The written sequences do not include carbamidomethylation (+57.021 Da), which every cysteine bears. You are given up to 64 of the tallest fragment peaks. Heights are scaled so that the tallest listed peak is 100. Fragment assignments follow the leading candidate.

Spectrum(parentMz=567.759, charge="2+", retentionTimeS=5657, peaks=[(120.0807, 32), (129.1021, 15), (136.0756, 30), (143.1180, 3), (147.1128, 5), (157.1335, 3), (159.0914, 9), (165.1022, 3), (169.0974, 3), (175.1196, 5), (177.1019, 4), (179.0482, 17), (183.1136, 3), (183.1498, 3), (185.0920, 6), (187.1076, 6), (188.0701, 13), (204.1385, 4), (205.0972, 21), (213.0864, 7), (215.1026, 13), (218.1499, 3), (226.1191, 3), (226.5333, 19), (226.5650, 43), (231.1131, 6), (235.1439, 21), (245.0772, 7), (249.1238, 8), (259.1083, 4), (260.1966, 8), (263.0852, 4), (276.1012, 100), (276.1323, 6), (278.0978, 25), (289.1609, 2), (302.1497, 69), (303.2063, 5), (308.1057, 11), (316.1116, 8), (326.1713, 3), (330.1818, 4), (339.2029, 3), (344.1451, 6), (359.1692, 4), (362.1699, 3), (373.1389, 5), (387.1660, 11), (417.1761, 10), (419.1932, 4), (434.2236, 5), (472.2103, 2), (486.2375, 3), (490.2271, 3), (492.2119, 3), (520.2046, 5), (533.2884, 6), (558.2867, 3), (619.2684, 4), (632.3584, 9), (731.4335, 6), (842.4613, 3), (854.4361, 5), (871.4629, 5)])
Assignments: 120.08 imm. F; 159.09 imm. W; 187.11 a2; 205.10 y1; 215.10 b2; 276.13 internal AGF; 302.15 y2; 316.11 internal DEA; 344.15 b3; 362.17 internal FVD; 417.18 y3; 419.19 internal GFVD; 619.27 b6
Proposed peptides:
1. VDEAGFVDPW (99%)
PTMs: none; Molecular formula: C53H71N11O17; Intensity explained: 28%; Cleavages seen: 6 of 9; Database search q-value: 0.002; Protein: Uncharacterized protein (Ferpe_1343, H9UD27); Location: 780-789; Taxon: Fervidobacterium pennivorans; Measured neutral mass: 1133.503 Da; Peptide ends: one end was not made by the enzyme; Order not fixed by the main ion series: V1-D2, A4-F6

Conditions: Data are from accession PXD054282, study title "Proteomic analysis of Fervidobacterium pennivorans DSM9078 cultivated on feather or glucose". The sample comes from Fervidobacterium pennivorans DSM 9078. The sample: strain: DSM 9078; genome: CP003260. The proteins had been digested by trypsin. Measurements were performed with Orbitrap Exploris 480 as the instrument.